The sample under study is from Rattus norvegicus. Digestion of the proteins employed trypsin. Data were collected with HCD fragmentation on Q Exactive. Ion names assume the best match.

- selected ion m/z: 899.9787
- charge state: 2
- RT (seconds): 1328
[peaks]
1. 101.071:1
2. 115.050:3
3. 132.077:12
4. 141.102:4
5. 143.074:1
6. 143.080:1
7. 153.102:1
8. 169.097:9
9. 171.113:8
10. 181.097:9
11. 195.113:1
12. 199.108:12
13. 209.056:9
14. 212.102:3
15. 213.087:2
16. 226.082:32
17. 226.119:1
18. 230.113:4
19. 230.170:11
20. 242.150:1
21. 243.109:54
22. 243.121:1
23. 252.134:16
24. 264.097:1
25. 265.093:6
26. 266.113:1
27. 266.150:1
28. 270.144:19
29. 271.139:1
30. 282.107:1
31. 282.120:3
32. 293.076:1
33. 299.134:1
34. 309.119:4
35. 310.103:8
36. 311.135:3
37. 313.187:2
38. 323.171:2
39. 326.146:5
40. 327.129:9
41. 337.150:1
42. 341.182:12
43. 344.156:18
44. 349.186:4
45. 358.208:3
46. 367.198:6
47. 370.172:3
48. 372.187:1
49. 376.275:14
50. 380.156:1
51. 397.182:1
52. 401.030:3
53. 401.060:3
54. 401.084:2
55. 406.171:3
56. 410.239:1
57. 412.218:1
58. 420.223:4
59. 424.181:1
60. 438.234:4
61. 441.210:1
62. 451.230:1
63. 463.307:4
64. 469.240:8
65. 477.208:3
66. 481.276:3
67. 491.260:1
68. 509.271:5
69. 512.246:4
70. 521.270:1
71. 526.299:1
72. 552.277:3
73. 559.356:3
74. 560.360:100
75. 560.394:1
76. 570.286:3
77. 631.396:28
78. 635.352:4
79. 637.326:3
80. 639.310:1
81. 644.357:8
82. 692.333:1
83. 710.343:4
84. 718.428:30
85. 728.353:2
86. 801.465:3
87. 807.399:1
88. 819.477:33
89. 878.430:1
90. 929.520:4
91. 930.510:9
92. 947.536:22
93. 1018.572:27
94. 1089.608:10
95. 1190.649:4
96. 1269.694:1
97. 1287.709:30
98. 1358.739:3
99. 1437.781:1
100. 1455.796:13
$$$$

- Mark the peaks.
  376.275 is y1+ +K(tmt) | 463.307 is y2+ +S | 560.360 is y3+ +P | 631.396 is y4+ +A | 718.428 is y5+ +S | 819.477 is y6+ +T | 947.536 is y7+ +Q | 1018.572 is y8+ +A | 1089.608 is y9+ +A | 1190.649 is y10+ +T | 1287.709 is y11+ +P | 644.357 is y11++ | 1358.739 is y12+ +A | 1455.796 is y13+ +P | 243.109 is b2+ +NQ | 344.156 is b3+ +T | 441.210 is b4+ +P | 512.246 is b5+ +A | 710.343 is b7+ +PT | 801.465 is y6-H2O+ | 929.520 is y7-H2O+ | 930.510 is y7-NH3+ | 1269.694 is y11-H2O+ | 635.352 is y11-H2O++ | 1437.781 is y13-H2O+ | 226.082 is b2-NH3+ | 326.146 is b3-H2O+ | 327.129 is b3-NH3+ | 424.181 is b4-NH3+ | 692.333 is b7-H2O+ | 141.102 is int PA-CO | 143.080 is int AA | 169.097 is int PA | 171.113 is int TP-CO | 181.097 is int TP-H2O | 199.108 is int TP | 212.102 is int QT-H2O | 230.113 is int QT | 252.134 is int TPA-H2O | 266.150 is int PAP | 270.144 is int TPA | 271.139 is int AAQ | 341.182 is int APTA | 367.198 is int TPAP | 372.187 is int TAAQ | 438.234 is int PAPTA | 469.240 is int PTAAQ | 509.271 is int PAPTAA | 570.286 is int PTAAQT | 101.071 is imm. Q | 230.170 is whole tag

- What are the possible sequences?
  NQTPAPTAAQTSAPSK(tmt)
Estimated probability: 99%